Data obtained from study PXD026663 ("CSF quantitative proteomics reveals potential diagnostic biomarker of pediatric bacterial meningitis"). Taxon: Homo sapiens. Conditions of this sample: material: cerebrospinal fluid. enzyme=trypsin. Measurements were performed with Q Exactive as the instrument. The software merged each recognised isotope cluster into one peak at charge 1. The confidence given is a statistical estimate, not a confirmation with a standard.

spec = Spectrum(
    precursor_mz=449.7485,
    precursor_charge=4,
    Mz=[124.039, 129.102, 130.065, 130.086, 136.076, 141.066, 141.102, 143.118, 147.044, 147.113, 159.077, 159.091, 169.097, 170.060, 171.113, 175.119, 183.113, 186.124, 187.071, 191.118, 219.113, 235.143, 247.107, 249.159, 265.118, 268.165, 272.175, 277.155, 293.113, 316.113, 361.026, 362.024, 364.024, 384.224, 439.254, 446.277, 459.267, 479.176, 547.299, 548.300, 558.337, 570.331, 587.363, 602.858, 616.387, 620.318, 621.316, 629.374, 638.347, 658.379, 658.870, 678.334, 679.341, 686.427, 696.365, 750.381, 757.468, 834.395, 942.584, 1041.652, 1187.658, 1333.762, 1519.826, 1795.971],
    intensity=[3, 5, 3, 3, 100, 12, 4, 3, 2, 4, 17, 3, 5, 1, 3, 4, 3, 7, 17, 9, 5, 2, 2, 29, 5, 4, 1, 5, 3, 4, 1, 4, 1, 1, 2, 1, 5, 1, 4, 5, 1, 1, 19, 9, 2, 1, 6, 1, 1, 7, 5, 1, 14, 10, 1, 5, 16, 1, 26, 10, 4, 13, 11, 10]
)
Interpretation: YLGEEYVK[+57.0215]AVGNLRK, probability 0.90
Precursor error: +1.1 ppm
Bonds covered: 9 of 14
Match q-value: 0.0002
From protein: Serotransferrin (TF, P02787)
Taxon: Homo sapiens
Order taken from the database: Y1-L2, G3-E4, G11-R14
What each peak is: y1-H2O at 129.102, y1-NH3 at 130.086, Y immonium at 136.076, int LG-CO at 143.118, y1 at 147.113, int GE-CO at 159.077, int LG at 171.113, int GE at 187.071, a2 at 249.159, int EY-CO at 265.118, b2 at 277.155, int EY at 293.113, int GEE at 316.113, int VGNL at 384.224, int GEEY at 479.176, y5-NH3 at 570.331, y5 at 587.363, y10²⁺ at 602.858, y11-H2O²⁺ at 658.379, y11-NH3²⁺ at 658.870, y6 at 686.427, y7 at 757.468, y8 at 942.584, y9 at 1041.652, y11 at 1333.762, y13 at 1519.826, precursor at 1795.971